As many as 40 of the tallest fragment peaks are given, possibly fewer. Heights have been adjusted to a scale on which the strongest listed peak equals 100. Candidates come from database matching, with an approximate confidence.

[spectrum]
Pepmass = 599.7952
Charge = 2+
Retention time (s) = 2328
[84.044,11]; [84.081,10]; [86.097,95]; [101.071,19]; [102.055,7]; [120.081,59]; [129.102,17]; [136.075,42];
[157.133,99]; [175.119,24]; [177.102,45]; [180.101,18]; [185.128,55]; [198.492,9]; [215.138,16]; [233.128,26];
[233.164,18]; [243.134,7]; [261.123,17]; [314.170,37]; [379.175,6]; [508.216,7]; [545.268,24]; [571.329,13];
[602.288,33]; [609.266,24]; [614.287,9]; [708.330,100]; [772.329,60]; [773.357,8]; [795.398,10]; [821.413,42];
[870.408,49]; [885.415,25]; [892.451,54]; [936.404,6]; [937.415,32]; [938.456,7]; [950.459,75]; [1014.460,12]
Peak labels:
| m/z | ion |
|---|---|
| 175.119 | y1 +R |
| 379.175 | y3 +M(ox)G |
| 508.216 | y4 +E |
| 609.266 | y5 +T |
| 772.329 | y6 +Y |
| 885.415 | y7 +I |
| 1014.460 | y8 +E |
| 185.128 | b2 +AI |
| 314.170 | b3 +E |
| 545.268 | y5-CH4SO |
| 708.330 | y6-CH4SO |
| 821.413 | y7-CH4SO |
| 950.459 | y8-CH4SO |
| 157.133 | a2 |
| 84.044 | immonium E-H2O |
| 86.097 | immonium L/I |
| 102.055 | immonium E |
| 136.075 | immonium Y |
Peptide: AIEIYTEM(ox)GR
Confidence: 90%
Mods: oxidation on M8; Formula: C51H83N13O18S; Monoisotopic mass: 1197.5700 Da; Mass error: +4.9 ppm; Share of listed intensity explained: 61%; Protein match: Putative soluble NSF attachment protein (SNAP) (A0A3Q0KGK8); Organism: Schistosoma mansoni; Order not shown by the fragments: A1-I2, M8-G9

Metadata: The sample under study is from Schistosoma mansoni. Conditions of this sample: material: esophageal fragment of adult worm; time: adult, 45 days after mouse infection. Peptides were generated by digestion with trypsin. Acquired on Q Exactive HF.